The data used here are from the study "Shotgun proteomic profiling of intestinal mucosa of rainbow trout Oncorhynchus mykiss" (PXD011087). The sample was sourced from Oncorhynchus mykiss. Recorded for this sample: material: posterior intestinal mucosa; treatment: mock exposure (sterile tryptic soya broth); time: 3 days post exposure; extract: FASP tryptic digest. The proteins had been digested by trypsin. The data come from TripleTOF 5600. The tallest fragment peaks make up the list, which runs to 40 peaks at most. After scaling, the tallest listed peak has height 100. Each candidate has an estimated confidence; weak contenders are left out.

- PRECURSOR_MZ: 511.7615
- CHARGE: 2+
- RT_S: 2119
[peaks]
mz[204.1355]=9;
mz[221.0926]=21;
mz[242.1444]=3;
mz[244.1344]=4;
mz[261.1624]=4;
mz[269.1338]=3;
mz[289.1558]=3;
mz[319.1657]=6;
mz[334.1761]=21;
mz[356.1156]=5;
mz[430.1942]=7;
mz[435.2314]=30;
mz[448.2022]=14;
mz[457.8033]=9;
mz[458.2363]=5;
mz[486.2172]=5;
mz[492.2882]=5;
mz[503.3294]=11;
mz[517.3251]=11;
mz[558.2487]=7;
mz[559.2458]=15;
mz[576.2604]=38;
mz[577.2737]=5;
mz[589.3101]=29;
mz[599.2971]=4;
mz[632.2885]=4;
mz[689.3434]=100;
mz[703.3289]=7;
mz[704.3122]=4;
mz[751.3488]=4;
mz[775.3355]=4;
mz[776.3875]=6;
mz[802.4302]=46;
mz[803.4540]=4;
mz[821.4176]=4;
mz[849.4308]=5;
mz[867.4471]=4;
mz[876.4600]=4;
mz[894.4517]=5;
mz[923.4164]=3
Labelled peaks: 204.1355 y2 +GK | 319.1657 y3 +D | 448.2022 y4 +E | 576.2604 y5 +Q | 689.3434 y6 +L | 802.4302 y7 +I | 221.0926 b2 +GY | 334.1761 b3 +I | 430.1942 y4-H2O | 558.2487 y5-H2O | 559.2458 y5-NH3 | 486.2172 internal-LQED
Peptide matches:
1. GYILQEDGK | 0.99
Molecular formula: C45H71N11O16; Calculated monoisotopic mass: 1021.5080 Da; Backbone bonds with an ion: 6 of 8; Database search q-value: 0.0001; Source protein: Fibrillin 1 (FBN1, A0A8K9X9E6); Residues: 2458-2466; Organism: Oncorhynchus mykiss; Neutral mass: 1021.508 Da; Residues whose order the peaks leave open: G1-Y2, G8-K9